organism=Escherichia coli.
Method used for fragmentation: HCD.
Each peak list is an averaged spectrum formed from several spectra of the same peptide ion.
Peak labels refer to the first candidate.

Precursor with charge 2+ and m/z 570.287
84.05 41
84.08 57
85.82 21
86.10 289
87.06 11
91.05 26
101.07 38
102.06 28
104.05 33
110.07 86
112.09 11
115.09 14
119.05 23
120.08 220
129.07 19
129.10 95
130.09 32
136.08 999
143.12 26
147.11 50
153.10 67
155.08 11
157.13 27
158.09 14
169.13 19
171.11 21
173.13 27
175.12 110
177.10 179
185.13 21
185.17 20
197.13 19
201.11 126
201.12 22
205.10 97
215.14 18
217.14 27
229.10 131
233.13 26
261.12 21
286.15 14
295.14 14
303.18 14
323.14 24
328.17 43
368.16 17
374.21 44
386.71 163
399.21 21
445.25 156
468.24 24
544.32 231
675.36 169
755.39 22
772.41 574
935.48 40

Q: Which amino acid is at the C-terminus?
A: Arginine, symbol R.

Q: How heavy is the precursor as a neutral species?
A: A neutral mass of 1138.559 Da follows from (m/z − 1.00728) × 2.

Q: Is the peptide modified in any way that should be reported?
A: Negative.

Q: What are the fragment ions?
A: imm Q-NH3 (84.05) | imm Q (101.07) | imm M (104.05) | imm R-NH3 (112.09) | imm F (120.08) | imm Y (136.08) | int VA-CO (143.12) | y1-NH3 (158.09) | int VA (171.11) | y1 (175.12) | a2 (177.10) | int PM-CO (201.11) | b2 (205.10) | int PM (229.10) | int YP-CO (233.13) | int YP (261.12) | y2-NH3 (286.15) | y2 (303.18) | int PMV (328.17) | b3 (368.16) | y3 (374.21) | y7++ (386.71) | int PMVA (399.21) | y4 (445.25) | y8++ (468.24) | y5 (544.32) | y6 (675.36) | y7-NH3 (755.39) | y7 (772.41) | y8 (935.48)

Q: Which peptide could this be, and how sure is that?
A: {"GFYPMVAAQR": "confident"}

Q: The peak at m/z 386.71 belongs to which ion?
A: m/z 386.71 is due to y7++, that is, the last 7 residues (PMVAAQR), charge 2+.